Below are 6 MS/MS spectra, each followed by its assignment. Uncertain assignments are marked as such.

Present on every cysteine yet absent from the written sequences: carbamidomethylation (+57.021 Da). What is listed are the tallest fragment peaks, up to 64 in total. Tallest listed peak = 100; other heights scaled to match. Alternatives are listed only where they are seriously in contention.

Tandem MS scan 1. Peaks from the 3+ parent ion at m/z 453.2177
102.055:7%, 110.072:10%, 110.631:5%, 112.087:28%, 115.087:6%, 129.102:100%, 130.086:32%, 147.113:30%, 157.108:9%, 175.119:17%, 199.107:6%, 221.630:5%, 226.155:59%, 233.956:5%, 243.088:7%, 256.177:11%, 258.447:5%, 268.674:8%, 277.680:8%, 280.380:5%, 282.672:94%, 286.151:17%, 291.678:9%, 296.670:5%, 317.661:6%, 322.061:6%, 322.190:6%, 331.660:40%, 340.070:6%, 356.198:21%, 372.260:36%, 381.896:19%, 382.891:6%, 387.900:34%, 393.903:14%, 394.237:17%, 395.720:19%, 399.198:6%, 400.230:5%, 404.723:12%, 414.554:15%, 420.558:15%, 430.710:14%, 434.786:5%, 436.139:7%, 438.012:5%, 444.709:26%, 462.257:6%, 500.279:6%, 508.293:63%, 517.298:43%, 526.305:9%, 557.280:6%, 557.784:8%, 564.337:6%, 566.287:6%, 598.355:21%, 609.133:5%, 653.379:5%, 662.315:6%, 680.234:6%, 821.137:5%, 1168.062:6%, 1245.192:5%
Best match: none found
Measured neutral mass: 1356.631 Da

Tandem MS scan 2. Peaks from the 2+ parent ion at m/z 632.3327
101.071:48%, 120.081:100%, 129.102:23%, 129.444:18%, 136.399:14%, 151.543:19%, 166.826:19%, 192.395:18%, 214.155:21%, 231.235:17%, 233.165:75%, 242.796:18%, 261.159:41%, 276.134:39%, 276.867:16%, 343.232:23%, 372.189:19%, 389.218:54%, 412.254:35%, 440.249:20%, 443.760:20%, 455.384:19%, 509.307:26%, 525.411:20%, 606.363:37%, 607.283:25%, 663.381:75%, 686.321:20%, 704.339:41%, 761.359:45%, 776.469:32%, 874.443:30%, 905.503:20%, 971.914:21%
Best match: no peptide assigned
Measured neutral mass: 1262.651 Da

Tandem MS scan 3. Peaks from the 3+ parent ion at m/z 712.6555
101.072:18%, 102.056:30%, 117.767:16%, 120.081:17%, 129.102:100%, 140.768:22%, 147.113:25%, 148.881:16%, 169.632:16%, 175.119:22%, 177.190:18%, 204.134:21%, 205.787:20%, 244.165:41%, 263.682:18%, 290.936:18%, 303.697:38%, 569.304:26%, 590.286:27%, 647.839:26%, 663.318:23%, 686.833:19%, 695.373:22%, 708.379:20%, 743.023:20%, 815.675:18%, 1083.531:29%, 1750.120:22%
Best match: no reliable match
Measured neutral mass: 2134.945 Da

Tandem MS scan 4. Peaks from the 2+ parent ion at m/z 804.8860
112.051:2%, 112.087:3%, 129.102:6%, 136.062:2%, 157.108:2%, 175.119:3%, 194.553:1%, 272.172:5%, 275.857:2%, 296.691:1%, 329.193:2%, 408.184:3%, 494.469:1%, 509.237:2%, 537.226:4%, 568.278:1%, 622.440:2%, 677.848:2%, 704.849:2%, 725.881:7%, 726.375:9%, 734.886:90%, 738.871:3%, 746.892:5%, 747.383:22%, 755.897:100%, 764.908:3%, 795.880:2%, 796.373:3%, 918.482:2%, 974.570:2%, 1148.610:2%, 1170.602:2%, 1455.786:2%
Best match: none found
Measured neutral mass: 1607.757 Da

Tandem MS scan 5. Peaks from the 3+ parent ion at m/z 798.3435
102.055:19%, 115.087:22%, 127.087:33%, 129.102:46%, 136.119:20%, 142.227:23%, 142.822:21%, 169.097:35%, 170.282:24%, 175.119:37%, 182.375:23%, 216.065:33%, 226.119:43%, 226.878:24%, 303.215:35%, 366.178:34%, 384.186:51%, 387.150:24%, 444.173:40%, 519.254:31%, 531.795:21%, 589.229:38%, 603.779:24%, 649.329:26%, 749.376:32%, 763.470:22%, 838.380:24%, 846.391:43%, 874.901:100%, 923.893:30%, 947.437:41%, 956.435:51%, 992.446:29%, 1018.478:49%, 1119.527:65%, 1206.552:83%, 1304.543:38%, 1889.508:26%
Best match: no reliable match
Measured neutral mass: 2392.009 Da

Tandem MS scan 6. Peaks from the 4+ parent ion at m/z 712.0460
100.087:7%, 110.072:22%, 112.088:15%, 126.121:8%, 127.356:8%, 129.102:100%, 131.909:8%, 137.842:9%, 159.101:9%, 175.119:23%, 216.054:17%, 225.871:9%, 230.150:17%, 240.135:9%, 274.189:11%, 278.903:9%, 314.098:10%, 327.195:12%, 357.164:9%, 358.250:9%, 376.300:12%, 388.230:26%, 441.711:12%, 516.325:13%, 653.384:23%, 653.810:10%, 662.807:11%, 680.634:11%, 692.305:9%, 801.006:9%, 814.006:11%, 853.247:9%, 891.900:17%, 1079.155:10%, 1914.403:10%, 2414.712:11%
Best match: not identified
Measured neutral mass: 2844.155 Da

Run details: The sample originates from Homo sapiens. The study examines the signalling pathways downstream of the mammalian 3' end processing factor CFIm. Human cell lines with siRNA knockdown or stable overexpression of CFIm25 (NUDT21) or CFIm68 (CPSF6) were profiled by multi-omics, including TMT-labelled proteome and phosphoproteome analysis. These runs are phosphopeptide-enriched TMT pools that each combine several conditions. The instrument in this experiment was Q Exactive HF.